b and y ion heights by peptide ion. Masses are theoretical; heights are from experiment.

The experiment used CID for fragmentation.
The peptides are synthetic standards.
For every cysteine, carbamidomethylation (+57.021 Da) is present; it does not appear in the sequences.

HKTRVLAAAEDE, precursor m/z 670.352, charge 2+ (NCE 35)
263.087 6 y2
266.161 5 b2
392.130 3 y3
403.753 3 b7++
439.272 12 b8++
463.167 6 y4
474.791 20 b9++
523.310 2 b4
534.204 5 y5
537.775 1 y10++
539.312 55 b10++
596.825 100 b11++
601.822 13 y11++
605.241 14 y6
622.378 14 b5
718.325 2 y7
735.462 19 b6
806.500 16 b7
817.394 1 y8
877.537 19 b8
948.574 13 b9
973.495 4 y9
1074.543 22 y10
1077.616 6 b10
1202.638 3 y11

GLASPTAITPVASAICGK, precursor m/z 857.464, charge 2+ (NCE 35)
329.182 4 b4
364.165 5 y3
426.235 1 b5
477.249 2 y4
527.282 3 b6
548.286 3 y5
598.320 12 b7
635.318 7 y6
693.376 100 y14++
706.355 7 y7
711.404 29 b8
736.893 29 y15++
772.411 8 y16++
805.424 1 y8
812.451 24 b9
902.476 60 y9
1003.524 79 y10
1008.572 4 b11
1079.609 4 b12
1116.608 34 y11
1166.642 4 b13
1187.645 9 y12
1237.679 2 b14
1288.693 4 y13
1350.763 5 b15
1385.746 26 y14
1472.778 2 y15
1510.793 2 b16

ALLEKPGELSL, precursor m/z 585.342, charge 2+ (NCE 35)
185.128 14 b2
219.134 16 y2
298.213 17 b3
332.218 10 y3
427.255 42 b4
476.279 4 b9++
493.282 100 y9++
518.282 1 y5
519.795 39 b10++
549.824 3 y10++
555.350 19 b5
615.335 43 y6
709.424 2 b7
743.430 45 y7
838.467 21 b8
872.472 55 y8
951.551 34 b9
985.556 61 y9
1038.583 7 b10

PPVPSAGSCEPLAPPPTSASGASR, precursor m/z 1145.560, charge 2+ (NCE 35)
549.303 1 b6
736.358 1 y8
833.411 3 y9
853.387 2 b9
930.464 10 y10
982.430 13 b10
998.973 12 y21++
1027.517 100 y11
1048.507 1 y22++
1097.034 1 y23++
1098.554 11 y12
1192.567 4 b12
1263.604 29 b13
1308.691 29 y14
1360.657 2 b14
1437.733 3 y15
1597.764 2 y16
1684.796 2 y17
1741.817 5 y18
1742.842 3 b18
1812.854 1 y19
1899.886 1 y20
1996.939 9 y21

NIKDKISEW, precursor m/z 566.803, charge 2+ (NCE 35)
205.097 25 y1
228.134 14 b2
334.140 3 y2
356.229 2 b3
421.172 7 y3
453.240 53 y7++
464.759 25 b8++
471.256 8 b4
509.782 27 y8++
534.256 5 y4
599.351 9 b5
662.351 12 y5
712.435 22 b6
777.378 55 y6
799.467 13 b7
905.473 100 y7
928.510 36 b8

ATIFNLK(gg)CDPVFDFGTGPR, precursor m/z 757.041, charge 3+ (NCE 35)
272.172 2 y2
286.176 3 b3
329.193 10 y3
375.182 2 y7++
430.241 9 y4
433.245 7 b4
448.717 7 y8++
451.758 1 b7++
487.262 30 y5
531.774 3 b8++
546.777 40 y10++
547.287 39 b5
589.287 11 b9++
604.291 12 y11++
634.331 32 y6
637.814 2 b10++
660.372 21 b6
684.306 26 y12++
687.348 31 b11++
749.358 25 y7
805.375 38 y13++
818.395 5 b13++
861.917 25 y14++
891.930 5 b14++
896.426 100 y8
902.509 18 b7
918.939 82 y15++
920.440 28 b15++
970.964 6 b16++
992.473 42 y16++
995.495 8 y9
999.475 4 b17++
1049.015 17 y17++
1062.540 9 b8
1092.547 24 y10
1177.567 19 b9
1207.574 4 y11
1367.605 2 y12
1373.688 3 b11